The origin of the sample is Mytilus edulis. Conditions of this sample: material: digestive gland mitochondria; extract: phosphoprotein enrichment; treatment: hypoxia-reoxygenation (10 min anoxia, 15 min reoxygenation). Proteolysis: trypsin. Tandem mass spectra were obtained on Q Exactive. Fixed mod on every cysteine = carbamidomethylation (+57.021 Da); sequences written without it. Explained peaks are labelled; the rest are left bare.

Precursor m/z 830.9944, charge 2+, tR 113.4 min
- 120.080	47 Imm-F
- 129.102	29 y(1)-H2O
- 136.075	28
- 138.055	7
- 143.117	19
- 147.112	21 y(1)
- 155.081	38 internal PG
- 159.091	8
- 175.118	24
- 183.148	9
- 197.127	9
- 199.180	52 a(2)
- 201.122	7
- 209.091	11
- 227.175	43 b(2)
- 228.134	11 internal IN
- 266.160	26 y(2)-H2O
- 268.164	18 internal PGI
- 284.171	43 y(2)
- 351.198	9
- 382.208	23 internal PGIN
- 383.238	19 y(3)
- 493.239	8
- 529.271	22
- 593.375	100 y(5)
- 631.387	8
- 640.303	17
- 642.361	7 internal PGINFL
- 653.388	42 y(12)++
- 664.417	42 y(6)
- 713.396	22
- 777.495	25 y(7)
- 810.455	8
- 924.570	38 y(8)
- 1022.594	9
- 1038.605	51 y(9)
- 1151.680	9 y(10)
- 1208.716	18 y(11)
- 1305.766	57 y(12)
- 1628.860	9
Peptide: ILEPGINFLAPIVHK - 99%
Modifications: none | Elemental formula: C80H129N19O19 | Mass error: +1.8 ppm | Matched intensity: 76% | Bond coverage: 12 of 14 | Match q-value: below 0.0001 | From protein: Uncharacterized protein C16G5.07c,Stomatin-like protein 2, mitochondrial (MEDL_5440, A0A8S3Q175) | Location: 57-71 | Protein's organism: Mytilus edulis | Measured neutral mass: 1659.974 Da